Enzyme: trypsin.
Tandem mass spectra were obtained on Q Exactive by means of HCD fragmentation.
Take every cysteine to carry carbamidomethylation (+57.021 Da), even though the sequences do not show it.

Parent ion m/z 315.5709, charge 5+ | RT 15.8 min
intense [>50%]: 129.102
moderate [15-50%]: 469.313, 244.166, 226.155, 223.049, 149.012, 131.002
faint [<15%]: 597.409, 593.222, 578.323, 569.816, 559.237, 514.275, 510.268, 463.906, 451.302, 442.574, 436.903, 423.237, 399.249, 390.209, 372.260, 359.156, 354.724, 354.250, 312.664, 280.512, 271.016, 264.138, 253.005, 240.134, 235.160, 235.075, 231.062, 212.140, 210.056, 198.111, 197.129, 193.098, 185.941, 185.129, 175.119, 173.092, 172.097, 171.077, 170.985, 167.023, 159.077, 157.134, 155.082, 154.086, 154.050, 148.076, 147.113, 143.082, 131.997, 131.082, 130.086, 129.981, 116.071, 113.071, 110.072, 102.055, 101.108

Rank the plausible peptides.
{"LASM[Oxidation]KDDAEKPKPK": "99%"}

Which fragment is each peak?
129.10 → y1-18
244.17 → y2
226.16 → y2-18
469.31 → y4
147.11 → y1
157.13 → a2
102.06 → imm(E)
130.09 → y1-17
578.32 → y10(2+)
185.13 → b2
235.16 → y4(2+)
399.25 → y7(2+)
463.91 → y12(3+)
514.28 → y9(2+)
451.30 → y4-18
354.25 → y3-18
597.41 → y5
354.72 → y6-18(2+)
372.26 → y3
359.16 → int. KDD
101.11 → imm(K)

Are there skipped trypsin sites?
1; cleavage was missed after K5.